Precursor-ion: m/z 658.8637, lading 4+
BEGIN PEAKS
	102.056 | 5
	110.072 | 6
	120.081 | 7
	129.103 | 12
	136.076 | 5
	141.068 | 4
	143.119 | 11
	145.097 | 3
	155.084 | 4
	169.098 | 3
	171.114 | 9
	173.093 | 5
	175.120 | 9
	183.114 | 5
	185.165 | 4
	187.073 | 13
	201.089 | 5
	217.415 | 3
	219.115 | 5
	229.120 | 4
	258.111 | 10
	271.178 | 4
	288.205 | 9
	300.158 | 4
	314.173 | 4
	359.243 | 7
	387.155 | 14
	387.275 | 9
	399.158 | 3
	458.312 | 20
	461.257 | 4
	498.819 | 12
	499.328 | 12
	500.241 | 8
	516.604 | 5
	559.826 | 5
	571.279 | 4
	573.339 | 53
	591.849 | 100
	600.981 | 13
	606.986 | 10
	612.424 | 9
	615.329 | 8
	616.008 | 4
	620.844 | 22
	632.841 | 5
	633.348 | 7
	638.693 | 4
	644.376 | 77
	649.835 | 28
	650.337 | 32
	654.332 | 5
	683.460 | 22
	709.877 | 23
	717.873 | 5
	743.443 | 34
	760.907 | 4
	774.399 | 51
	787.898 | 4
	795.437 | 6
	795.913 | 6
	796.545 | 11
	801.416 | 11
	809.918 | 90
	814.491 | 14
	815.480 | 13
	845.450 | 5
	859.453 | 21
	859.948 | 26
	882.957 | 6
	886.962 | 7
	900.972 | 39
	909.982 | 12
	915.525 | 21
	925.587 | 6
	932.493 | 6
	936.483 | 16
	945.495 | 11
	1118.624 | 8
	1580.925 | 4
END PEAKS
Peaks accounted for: imm(E) at 102.056, imm(H) at 110.072, a2 at 143.119, internal TA-CO at 145.097, internal TA-H2O at 155.084, b2 at 171.114, internal TA at 173.093, y1 at 175.120, internal GE at 187.073, internal EA at 201.089, internal EV at 229.120, internal ADA at 258.111, y2-NH3 at 271.178, y2 at 288.205, b3 at 300.158, y3 at 387.275, y4 at 458.312, b14^3+ at 516.604, b10^2+ at 559.826, y5 at 573.339, b17^3+ at 606.986, y6 at 644.376, b13^2+ at 709.877, y7 at 743.443, b14^2+ at 774.399, b15^2+ at 809.918, y8 at 814.491, b16^2+ at 859.453, b16^2+ isotope at 859.948, b17-H2O^2+ at 900.972, b17^2+ at 909.982, y9 at 915.525, b18-H2O^2+ at 936.483, b18^2+ at 945.495
Putative IDs:
#1 LGEVLHDRVVGQDEAVTAVADAVLR | 0.99
Chemical formula: C113H190N34O38 | Theoretical neutral mass: 2631.3980 Da | Explained intensity: 57% | From protein: Chaperone protein ClpB (clpB, A0A4P6HKD8) | Residues: 570-594 | Order not shown by the fragments: L1-G2, V4-V10, G11-D13

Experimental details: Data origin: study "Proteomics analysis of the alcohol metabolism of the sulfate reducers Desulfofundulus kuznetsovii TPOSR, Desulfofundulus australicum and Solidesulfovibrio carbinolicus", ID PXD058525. Recorded for this sample: material: cells; genotype: wild type; treatment: electron donor: methanol; dose: 20 mM; medium: sulfate basal medium with cobalt and vitamin B12; time: mid-exponential phase. The protein sample was treated with trypsin for digestion. Data were collected with HCD fragmentation on Orbitrap Exploris 480.